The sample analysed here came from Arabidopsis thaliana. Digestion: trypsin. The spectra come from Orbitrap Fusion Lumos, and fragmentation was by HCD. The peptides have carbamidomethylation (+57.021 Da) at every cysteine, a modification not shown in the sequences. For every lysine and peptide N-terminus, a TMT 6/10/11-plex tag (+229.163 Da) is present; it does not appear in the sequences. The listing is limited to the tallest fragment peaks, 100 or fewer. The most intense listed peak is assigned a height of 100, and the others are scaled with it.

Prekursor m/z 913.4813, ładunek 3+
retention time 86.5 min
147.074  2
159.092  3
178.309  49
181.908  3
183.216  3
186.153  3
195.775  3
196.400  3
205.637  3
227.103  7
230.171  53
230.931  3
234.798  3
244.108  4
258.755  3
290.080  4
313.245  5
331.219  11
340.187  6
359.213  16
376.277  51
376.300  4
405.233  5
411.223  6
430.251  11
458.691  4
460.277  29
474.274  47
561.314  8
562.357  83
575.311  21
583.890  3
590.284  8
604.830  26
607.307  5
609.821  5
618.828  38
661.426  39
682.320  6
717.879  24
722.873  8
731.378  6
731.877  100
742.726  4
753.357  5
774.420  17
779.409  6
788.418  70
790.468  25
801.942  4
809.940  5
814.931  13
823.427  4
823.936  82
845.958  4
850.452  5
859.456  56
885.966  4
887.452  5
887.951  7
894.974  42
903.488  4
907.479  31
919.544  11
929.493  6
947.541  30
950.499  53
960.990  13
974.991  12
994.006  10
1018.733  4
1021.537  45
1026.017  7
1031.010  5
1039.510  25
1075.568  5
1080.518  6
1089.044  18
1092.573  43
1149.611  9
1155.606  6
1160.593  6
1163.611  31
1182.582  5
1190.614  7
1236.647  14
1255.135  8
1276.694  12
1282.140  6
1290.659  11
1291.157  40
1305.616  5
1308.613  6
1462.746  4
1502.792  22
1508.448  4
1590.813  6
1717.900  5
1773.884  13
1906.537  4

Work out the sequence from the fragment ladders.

The precursor ion at m/z 913.4813 carries charge 3+, so its neutral mass is 2737.422 Da.

The y ladder begins at 19.018 (water plus a proton) and is read from the C-terminus:
y1 376.277: +357.259 = K(+229.16)
y2 562.357: +186.080 = W
y3 661.426: +99.069 = V
y4 790.468: +129.042 = E
y5 950.499: +160.031 = C(+57.02)
y6 1021.537: +71.038 = A
y7 1092.573: +71.036 = A
y8 1163.611: +71.038 = A
y9 1276.694: +113.083 = L/I
y11 1502.792: +226.098 = a gap that fits E + P (order open)
Step from the final y ion to the whole peptide (MH+): 1235.64 = a stretch that the mass alone does not identify

b series, reading in from the N-terminus, initial value a proton (1.007):
b1 359.213: +358.206 = E with the terminal +229.16
b2 430.251: +71.038 = A
b3 590.284: +160.033 = C(+57.02)
b4 947.541: +357.257 = K(+229.16)
b(n) 1149.611: +202.070 = a gap that fits A + M, or D + S (order open)
b(n) 1236.647: +87.036 = S
b(n) 1462.746: +226.099 = a gap that fits E + P (order open)
b(n) 1717.900: +255.154 = a gap that fits R + V (order open)

What the steps support is EACK(202.070 Da)S(226.099 Da)LAAACEVWK; they leave the rest open. Mass does not tell L from I, so L stands for either.

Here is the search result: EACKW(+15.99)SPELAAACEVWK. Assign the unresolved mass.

202.070 Da is W(+15.99), whose residues add up to 202.074.
226.099 Da is PE, whose residues add up to 226.095.
Whole peptide: calculated 2737.418 Da, measured 2737.422.

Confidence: good, 90%
Matched peaks: [(159.09, "imm. W"), (227.10, "internal PE"), (230.17, "cleaved tag"), (290.08, "internal CE"), (331.22, "y3++"), (340.19, "internal PEL"), (359.21, "b1"), (376.28, "y1"), (411.22, "internal PELA"), (430.25, "b2"), (474.27, "b4++"), (562.36, "y2"), (575.31, "b5++"), (590.28, "b3"), (609.82, "b6-H2O++"), (618.83, "b6++"), (661.43, "y3"), (722.87, "b8-H2O++"), (731.88, "b8++"), (779.41, "b9-H2O++"), (788.42, "b9++"), (790.47, "y4"), (814.93, "b10-H2O++"), (823.94, "b10++"), (850.45, "b11-H2O++"), (859.46, "b11++"), (885.97, "b12-H2O++"), (887.45, "y13-H2O++"), (887.95, "y13-H2O++ 13C"), (894.97, "b12++"), (907.48, "precursor-H2O+++"), (919.54, "a4"), (947.54, "b4"), (950.50, "y5"), (974.99, "b13++"), (1021.54, "y6"), (1039.51, "b14++"), (1089.04, "b15++"), (1092.57, "y7"), (1149.61, "b5"), (1163.61, "y8"), (1190.61, "y16++"), (1236.65, "b6"), (1276.69, "y9"), (1462.75, "b8"), (1502.79, "y11"), (1717.90, "b11"), (1773.88, "y13-H2O")]